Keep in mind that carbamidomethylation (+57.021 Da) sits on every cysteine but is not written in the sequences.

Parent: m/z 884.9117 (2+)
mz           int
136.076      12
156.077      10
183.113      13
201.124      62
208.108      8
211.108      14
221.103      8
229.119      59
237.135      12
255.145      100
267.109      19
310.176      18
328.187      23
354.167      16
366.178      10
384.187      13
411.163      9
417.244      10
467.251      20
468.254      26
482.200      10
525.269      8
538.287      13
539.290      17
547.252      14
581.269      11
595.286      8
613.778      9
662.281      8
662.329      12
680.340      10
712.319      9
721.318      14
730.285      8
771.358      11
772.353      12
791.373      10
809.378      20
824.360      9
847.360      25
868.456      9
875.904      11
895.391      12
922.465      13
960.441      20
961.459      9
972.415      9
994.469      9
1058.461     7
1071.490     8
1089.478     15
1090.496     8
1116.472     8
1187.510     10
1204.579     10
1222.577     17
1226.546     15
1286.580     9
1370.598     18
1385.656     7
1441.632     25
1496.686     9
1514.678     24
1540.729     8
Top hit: EVVAGSHELGQDYEHV [confident]
PTMs: none; Formula: C76H113N21O28; Calculated monoisotopic mass: 1767.8064 Da; Precursor mass error: +1.4 ppm; Matched intensity: 70%; Cleavages seen: 11 of 15; From protein: Spectrin beta chain, non-erythrocytic 1 (SPTBN1, Q01082); Residues: 1718-1733; Protein's organism: Homo sapiens
Interpreted peaks:
immonium Y	136.076
a_2	201.124
b_2-H2O	211.108
b_2	229.119
y_2-H2O	237.135
y_2	255.145
internal HE	267.109
b_3-H2O	310.176
b_3	328.187
y_3-H2O	366.178
y_3	384.187
internal GSHE	411.163
b_6-H2O	525.269
y_4	547.252
y_10++	613.778
y_5	662.281
b_7-H2O	662.329
b_7	680.340
y_13-H2O++	712.319
y_13++	721.318
b_8-H2O	791.373
b_8	809.378
y_7	847.360
p-H2O++	875.904
b_9	922.465
y_8	960.441
y_9-H2O	1071.490
y_9	1089.478
b_12-H2O	1204.579
b_12	1222.577
y_10	1226.546
y_12	1370.598
b_13	1385.656
y_13	1441.632
b_14-H2O	1496.686
b_14	1514.678
y_14	1540.729

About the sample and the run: Sampled organism(s): Homo sapiens. Experimental condition: clinical group: histologically normal; time: adult; material: monocytes; extract: basic reversed-phase peptide fractionation; method: basic reversed-phase fractionation, LTQ Orbitrap Elite; fraction: 12. Fragmented by HCD.